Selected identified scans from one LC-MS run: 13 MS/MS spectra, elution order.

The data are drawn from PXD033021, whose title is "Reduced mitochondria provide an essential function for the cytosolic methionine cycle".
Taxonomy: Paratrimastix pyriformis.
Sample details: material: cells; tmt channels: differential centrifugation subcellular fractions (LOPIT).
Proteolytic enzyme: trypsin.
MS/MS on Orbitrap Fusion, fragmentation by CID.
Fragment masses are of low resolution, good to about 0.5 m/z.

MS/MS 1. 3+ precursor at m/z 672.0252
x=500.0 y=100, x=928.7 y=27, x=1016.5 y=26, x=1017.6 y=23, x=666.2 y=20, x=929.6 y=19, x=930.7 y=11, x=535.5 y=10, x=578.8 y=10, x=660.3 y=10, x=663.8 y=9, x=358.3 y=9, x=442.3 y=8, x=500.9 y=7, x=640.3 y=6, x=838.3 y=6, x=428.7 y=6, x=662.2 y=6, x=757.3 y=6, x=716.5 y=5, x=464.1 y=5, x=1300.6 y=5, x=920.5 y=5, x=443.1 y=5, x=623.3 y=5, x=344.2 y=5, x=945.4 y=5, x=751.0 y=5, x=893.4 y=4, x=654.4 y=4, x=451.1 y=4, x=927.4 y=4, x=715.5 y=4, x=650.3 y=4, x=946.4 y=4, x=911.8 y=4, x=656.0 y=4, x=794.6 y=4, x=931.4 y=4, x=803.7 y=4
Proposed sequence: (tmt)-K(tmt)QPADASTSSSSSFR - secure
Matched peaks: b2^2 = 358.3 | b4^2 = 442.3 | b5^2 = 500.0 | b6^2 = 535.5 | b7^2 = 578.8 | y13^2 = 650.3 | b9-18^2 = 663.8 | precursor-18^3 = 666.2 | b2 = 715.5 | b10^2 = 716.5 | b11-18^2 = 751.0 | y7 = 757.3 | b12^2 = 803.7 | b14^2 = 920.5 | y9-18 = 927.4 | y9 = 945.4 | y10 = 1016.5

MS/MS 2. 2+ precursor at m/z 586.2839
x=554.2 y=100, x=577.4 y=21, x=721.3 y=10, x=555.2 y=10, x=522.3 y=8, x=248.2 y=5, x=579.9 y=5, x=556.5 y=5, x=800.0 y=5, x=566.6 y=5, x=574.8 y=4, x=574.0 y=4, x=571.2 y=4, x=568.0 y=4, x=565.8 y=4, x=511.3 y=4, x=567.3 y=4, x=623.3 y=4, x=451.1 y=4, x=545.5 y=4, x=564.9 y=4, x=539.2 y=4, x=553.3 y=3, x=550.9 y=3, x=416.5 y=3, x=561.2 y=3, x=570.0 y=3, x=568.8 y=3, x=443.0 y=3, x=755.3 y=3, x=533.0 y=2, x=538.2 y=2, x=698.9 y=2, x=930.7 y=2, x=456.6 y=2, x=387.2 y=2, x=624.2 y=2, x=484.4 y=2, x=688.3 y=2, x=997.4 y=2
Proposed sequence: (tmt)-ASFADM(ox)ER - probable
Matched peaks: y3 = 451.1 | precursor-18^2 = 577.4 | b5 = 721.3 | b7 = 997.4

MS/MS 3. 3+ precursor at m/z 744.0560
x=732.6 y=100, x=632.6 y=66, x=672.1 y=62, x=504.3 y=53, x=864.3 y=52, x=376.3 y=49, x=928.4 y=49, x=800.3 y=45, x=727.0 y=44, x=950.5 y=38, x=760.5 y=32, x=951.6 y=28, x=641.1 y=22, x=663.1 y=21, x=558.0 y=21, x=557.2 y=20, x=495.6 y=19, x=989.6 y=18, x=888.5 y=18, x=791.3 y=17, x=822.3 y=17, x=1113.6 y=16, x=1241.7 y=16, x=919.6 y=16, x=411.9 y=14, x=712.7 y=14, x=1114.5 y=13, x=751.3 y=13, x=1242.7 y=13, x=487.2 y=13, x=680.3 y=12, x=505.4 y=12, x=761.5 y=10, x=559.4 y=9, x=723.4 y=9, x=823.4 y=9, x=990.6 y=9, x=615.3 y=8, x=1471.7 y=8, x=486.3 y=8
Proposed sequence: (tmt)-ASEYAAQYQTQQQQK(tmt) - secure
Matched peaks: y1 = 376.3 | b6^2 = 411.9 | y2-18 or y6-18^2 = 486.3 | y6^2 = 495.6 | y2 = 504.3 | y2+i = 505.4 | b8^2 = 557.2 | y7^2 = 559.4 | y3 = 632.6 | y8^2 = 641.1 | b10-18^2 = 663.1 | b10^2 = 672.1 | b4 = 680.3 | a5 = 723.4 | b11-18^2 = 727.0 | b5 = 751.3 | y4 = 760.5 | y4+i = 761.5 | b12^2 = 800.3 | b6 = 822.3 | b6+i = 823.4 | b13^2 = 864.3 | y5 = 888.5 | b14^2 = 928.4 | b7 = 950.5 | b7+i = 951.6 | y6 = 989.6 | y6+i = 990.6 | b8 = 1113.6 | b8+i = 1114.5 | b9 = 1241.7 | b9+i = 1242.7

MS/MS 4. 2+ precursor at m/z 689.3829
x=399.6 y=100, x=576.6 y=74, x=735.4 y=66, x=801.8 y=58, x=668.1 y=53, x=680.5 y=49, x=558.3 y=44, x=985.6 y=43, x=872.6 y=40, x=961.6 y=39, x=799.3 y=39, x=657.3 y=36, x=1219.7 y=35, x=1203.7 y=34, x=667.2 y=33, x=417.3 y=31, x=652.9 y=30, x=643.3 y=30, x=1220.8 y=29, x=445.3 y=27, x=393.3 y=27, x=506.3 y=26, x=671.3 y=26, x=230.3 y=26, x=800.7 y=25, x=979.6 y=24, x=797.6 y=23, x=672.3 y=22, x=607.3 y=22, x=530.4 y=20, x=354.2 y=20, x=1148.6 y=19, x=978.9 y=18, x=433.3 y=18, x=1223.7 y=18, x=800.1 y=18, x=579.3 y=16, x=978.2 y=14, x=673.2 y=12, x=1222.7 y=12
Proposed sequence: (tmt)-YLTQPELER - secure
Matched peaks: b1 = 393.3 | y3 = 417.3 | b2 = 506.3 | a3 = 579.3 | b3 = 607.3 | y5 = 643.3 | precursor-18^2 = 680.5 | b4 = 735.4 | y7 = 872.6 | b6 = 961.6 | y8 = 985.6 | b8 = 1203.7

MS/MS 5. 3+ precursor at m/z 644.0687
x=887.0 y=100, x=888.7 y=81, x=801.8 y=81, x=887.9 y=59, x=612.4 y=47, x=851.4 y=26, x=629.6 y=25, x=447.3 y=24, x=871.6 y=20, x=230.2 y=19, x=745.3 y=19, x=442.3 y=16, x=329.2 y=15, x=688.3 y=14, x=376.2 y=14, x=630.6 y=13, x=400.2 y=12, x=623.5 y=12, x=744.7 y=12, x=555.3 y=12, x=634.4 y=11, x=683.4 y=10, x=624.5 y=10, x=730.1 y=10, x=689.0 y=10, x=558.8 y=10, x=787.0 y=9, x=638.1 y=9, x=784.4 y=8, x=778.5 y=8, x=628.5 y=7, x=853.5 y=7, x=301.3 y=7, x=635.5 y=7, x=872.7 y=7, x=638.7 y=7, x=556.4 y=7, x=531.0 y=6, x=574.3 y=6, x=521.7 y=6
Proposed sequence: (tmt)-VLLQTSPYRPVAK(tmt) - secure
Matched peaks: a1 = 301.3 | b1 = 329.2 | y1 = 376.2 | b2 = 442.3 | y2 = 447.3 | b3 = 555.3 | y8^2 = 574.3 | precursor-18^3 = 638.1 | b4 = 683.4 | y10^2 = 688.3 | y11^2 = 745.3 | b5 = 784.4 | y12^2 = 801.8 | b6-18 = 853.5 | b6 = 871.6 | b6+i = 872.7

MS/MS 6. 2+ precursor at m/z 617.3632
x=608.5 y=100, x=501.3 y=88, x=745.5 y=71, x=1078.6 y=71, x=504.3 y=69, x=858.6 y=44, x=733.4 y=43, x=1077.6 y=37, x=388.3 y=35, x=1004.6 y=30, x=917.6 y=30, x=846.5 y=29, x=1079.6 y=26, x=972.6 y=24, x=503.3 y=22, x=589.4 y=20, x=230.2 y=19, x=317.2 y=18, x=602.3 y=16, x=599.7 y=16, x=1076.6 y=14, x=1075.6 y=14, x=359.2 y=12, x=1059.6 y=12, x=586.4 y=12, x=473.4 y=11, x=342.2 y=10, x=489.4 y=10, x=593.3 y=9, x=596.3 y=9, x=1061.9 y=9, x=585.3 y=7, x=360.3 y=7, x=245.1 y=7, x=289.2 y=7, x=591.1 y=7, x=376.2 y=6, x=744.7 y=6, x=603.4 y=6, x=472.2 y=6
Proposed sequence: (tmt)-SAILMLNSR - secure
Matched peaks: a1 = 289.2 | b1 = 317.2 | y3-17 = 359.2 | y3 = 376.2 | b2 = 388.3 | y4-17 = 472.2 | a3 = 473.4 | y4 = 489.4 | b3 = 501.3 | y5-18 = 602.3 | precursor-18^2 = 608.5 | y6 = 733.4 | b5 = 745.5 | y7 = 846.5 | b6 = 858.6 | y8 = 917.6 | b7 = 972.6 | b8 = 1059.6

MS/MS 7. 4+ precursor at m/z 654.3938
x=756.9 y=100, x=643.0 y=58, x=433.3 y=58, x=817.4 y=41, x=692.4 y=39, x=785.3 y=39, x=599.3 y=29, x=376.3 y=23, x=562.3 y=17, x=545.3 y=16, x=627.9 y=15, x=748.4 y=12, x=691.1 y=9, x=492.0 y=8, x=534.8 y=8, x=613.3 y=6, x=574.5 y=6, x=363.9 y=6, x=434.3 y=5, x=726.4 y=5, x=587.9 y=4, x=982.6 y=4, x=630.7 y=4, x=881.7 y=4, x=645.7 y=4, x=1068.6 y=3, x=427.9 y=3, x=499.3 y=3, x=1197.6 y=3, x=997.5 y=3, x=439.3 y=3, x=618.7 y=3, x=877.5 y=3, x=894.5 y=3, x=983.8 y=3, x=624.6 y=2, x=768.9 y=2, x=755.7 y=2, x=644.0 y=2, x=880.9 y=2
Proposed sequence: (tmt)-IAQALQQPGVQK(tmt)PQVAGPAVR - probable
Matched peaks: b7^2 = 492.0 | y5 = 499.3 | y14^3 = 545.3 | y15^3 = 587.9 | b4 = 613.3 | b5 = 726.4 | y14^2 = 817.4 | y9-17 = 877.5 | y15^2 = 880.9 | y9 = 894.5 | b7 = 982.6 | b7+i = 983.8

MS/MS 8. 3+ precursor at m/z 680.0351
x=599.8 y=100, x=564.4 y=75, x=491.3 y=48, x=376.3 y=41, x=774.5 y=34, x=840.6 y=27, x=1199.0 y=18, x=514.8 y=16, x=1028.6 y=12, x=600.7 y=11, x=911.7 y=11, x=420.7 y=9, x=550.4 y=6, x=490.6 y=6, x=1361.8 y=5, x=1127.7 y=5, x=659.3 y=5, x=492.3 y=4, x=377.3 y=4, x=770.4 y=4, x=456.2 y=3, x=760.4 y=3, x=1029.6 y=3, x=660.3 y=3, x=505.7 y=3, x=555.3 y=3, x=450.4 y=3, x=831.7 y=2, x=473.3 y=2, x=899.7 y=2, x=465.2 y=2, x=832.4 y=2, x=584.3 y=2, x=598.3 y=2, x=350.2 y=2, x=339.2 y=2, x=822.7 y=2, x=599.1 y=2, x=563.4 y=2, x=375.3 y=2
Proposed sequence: (tmt)-LLQGEEEVAYWDK(tmt) - secure
Matched peaks: y1 = 376.3 | y1+i = 377.3 | y4^2 = 420.7 | b6^2 = 450.4 | y2-18 = 473.3 | y2 = 491.3 | y2+i = 492.3 | b7^2 = 514.8 | b8^2 = 564.4 | b3 = 584.3 | b9^2 = 599.8 | b5 = 770.4 | b11^2 = 774.5 | y4 = 840.6 | b6 = 899.7 | y5 = 911.7 | b7 = 1028.6 | b7+i = 1029.6 | b8 = 1127.7 | b9 = 1199.0 | b10 = 1361.8

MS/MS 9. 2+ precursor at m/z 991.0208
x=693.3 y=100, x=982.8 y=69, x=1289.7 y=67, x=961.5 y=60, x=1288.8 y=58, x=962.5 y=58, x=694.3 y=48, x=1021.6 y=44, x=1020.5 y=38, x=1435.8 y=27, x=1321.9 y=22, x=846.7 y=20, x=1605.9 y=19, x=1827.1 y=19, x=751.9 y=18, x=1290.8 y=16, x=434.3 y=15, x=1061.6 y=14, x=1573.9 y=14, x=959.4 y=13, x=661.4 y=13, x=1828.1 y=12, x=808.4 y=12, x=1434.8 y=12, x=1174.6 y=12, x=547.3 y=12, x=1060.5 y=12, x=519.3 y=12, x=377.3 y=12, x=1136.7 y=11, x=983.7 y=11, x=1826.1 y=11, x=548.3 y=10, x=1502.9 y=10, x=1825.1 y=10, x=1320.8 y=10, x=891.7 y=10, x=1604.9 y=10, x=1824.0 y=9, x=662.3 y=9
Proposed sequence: (tmt)-FGLNGQDVLDNVAYAR - secure
Matched peaks: b1 = 377.3 | b2 = 434.3 | a3 = 519.3 | b3 = 547.3 | b4 = 661.4 | y6 = 693.3 | y6+i = 694.3 | y7 = 808.4 | b7 = 961.5 | y9 = 1020.5 | b8 = 1060.5 | b10 = 1288.8 | y12 = 1320.8 | y13 = 1434.8 | y15 = 1604.9

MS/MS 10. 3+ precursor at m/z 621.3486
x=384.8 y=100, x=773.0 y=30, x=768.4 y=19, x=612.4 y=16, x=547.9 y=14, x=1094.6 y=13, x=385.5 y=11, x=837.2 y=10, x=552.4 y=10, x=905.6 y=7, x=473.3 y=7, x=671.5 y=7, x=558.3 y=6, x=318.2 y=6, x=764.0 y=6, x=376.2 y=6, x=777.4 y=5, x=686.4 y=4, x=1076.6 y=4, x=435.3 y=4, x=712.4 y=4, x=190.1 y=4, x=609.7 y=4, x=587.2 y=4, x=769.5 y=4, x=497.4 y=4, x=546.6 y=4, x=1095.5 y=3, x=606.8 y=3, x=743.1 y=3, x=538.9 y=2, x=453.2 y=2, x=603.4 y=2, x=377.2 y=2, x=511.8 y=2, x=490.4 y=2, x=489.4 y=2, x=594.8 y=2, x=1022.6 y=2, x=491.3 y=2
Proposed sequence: (ac)-M(ox)QPSPLPALTPPTPK(tmt) - secure
Matched peaks: b1 = 190.1 | b2 = 318.2 | y5^2 = 384.8 | y6^2 = 435.3 | y2 = 473.3 | b9^2 = 497.4 | b10-18^2 = 538.9 | b10^2 = 547.9 | y4 = 671.5 | b13-18^2 = 686.4 | b6 = 712.4 | y13-18^2 = 764.0 | y5 = 768.4 | y5+i = 769.5 | y13^2 = 773.0 | y14^2 = 837.2 | b10-18 = 1076.6 | b10 = 1094.6 | b10+i = 1095.5

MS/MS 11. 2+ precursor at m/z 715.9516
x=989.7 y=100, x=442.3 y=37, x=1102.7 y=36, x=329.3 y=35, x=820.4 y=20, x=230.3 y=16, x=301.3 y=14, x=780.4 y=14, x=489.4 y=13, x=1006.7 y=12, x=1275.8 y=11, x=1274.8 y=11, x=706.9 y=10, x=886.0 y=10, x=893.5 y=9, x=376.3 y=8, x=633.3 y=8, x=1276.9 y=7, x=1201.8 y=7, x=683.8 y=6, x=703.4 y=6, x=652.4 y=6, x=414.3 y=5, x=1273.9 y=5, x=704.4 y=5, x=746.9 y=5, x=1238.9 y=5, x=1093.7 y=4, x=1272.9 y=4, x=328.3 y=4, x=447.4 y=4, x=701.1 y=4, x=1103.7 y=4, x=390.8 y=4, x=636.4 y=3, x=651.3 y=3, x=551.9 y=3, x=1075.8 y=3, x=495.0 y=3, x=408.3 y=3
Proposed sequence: (tmt)-VIPLQLISYR - secure
Matched peaks: a1 = 301.3 | b1 = 329.3 | y3-17 = 408.3 | a2 = 414.3 | b2 = 442.3 | y9^2 = 551.9 | y5-18 = 633.3 | y5 = 651.3 | b4 = 652.4 | precursor-18^2 = 706.9 | b5 = 780.4 | b6 = 893.5 | y8 = 989.7 | b7 = 1006.7 | b8-18 = 1075.8 | b8 = 1093.7 | y9 = 1102.7 | y9+i = 1103.7 | b9-18 = 1238.9

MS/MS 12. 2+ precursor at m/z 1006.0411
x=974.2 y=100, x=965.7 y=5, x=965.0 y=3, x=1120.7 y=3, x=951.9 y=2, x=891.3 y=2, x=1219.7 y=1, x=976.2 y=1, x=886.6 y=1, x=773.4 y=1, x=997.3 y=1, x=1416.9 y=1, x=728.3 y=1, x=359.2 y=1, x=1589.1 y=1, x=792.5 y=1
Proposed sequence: (tmt)-ETANM(ox)VSFLTEVVGIR - probable
Matched peaks: b1 = 359.2 | y10 = 1120.7

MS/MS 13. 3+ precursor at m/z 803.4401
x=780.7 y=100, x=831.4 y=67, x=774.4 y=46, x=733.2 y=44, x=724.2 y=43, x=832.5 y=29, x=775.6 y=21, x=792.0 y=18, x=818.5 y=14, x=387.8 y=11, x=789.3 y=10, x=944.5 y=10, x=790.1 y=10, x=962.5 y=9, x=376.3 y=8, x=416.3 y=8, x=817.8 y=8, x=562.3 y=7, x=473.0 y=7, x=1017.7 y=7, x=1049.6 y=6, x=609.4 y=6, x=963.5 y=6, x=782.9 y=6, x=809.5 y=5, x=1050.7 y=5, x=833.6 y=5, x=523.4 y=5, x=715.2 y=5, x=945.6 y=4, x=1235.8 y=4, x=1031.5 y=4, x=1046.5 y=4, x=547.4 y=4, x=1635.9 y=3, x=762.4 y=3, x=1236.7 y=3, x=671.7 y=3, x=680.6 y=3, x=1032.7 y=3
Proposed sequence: (tmt)-FGITNSLSWQTLGPDWK(tmt) - secure
Matched peaks: y1 = 376.3 | y4^2 = 387.8 | y6^2 = 473.0 | y7^2 = 523.4 | b3 = 547.4 | y2 = 562.3 | b9-18^2 = 609.4 | y9^2 = 680.6 | y10^2 = 724.2 | b11^2 = 733.2 | b5 = 762.4 | y4 = 774.4 | y4+i = 775.6 | y11^2 = 780.7 | b12^2 = 789.3 | b13^2 = 817.8 | y5 = 831.4 | y6 = 944.5 | b7 = 962.5 | b7+i = 963.5 | b8-18 = 1031.5 | b8-18+i = 1032.7 | b8 = 1049.6 | b8+i = 1050.7 | b9 = 1235.8 | b9+i = 1236.7